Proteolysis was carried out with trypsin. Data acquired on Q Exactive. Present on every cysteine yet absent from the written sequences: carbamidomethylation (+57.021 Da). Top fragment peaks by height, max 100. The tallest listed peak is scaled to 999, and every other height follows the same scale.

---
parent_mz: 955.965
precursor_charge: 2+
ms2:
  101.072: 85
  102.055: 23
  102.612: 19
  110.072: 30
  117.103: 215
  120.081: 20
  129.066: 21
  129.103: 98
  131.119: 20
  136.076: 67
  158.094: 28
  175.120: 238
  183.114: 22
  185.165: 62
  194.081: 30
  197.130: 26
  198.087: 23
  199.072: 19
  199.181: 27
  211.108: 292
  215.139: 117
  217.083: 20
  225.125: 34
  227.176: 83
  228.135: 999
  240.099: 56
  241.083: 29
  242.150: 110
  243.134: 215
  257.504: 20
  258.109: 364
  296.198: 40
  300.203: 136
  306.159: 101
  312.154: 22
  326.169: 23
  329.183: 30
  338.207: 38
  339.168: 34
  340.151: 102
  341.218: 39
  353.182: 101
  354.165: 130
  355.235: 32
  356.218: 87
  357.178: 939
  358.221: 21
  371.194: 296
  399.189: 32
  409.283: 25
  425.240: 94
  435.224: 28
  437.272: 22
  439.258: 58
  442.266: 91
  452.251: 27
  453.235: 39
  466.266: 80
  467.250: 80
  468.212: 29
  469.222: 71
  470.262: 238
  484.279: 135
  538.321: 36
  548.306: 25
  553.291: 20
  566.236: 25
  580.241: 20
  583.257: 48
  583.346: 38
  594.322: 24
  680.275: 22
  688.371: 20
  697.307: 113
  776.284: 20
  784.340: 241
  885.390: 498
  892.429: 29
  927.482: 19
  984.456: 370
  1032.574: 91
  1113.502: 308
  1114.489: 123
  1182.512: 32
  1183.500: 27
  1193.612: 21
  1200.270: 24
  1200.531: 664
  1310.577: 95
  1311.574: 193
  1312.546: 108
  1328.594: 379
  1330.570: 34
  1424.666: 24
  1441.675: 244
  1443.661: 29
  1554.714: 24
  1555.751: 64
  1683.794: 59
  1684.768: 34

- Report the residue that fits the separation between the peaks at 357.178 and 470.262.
  The gap comes to 113.084. The residue that fits is leucine or isoleucine (L/I), residue mass 113.084.

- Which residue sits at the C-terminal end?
  Arginine (R)

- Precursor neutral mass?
  By the relation M = (m/z − 1.00728) × 2, M is 1909.915 Da.

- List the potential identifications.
  VQELLQSEVTSNNYMR (99%)

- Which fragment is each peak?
  175.120 y(1), 306.159 y(2), 469.222 y(3), 697.307 y(5), 784.340 y(6), 885.390 y(7), 984.456 y(8), 1113.502 y(9), 1200.531 y(10), 1328.594 y(11), 1441.675 y(12), 1683.794 y(14), 228.135 b(2), 357.178 b(3), 470.262 b(4), 583.346 b(5), 927.482 b(8), 158.094 y(1)-NH3, 566.236 y(4)-NH3, 680.275 y(5)-NH3, 1182.512 y(10)-H2O, 1183.500 y(10)-NH3, 1310.577 y(11)-H2O, 1311.574 y(11)-NH3, 1424.666 y(12)-NH3, 211.108 b(2)-NH3, 339.168 b(3)-H2O, 340.151 b(3)-NH3, 452.251 b(4)-H2O, 453.235 b(4)-NH3, 329.183 a(3), 442.266 a(4), 199.072 int(SE-H2O), 199.181 int(LL-CO), 215.139 int(EL-CO), 217.083 int(SE), 225.125 int(EL-H2O), 227.176 int(LL), 240.099 int(QE-H2O), 242.150 int(LQ), 243.134 int(EL), 258.109 int(QE), 338.207 int(ELL-H2O), 353.182 int(QEL-H2O), 355.235 int(LLQ), 356.218 int(ELL), 371.194 int(QEL), 484.279 int(QELL), 101.072 imm Q, 102.055 imm E, 136.076 imm Y

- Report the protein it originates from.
  Small ribosomal subunit protein bS18m (rsm18, Q1K8E0), residues 108 to 123.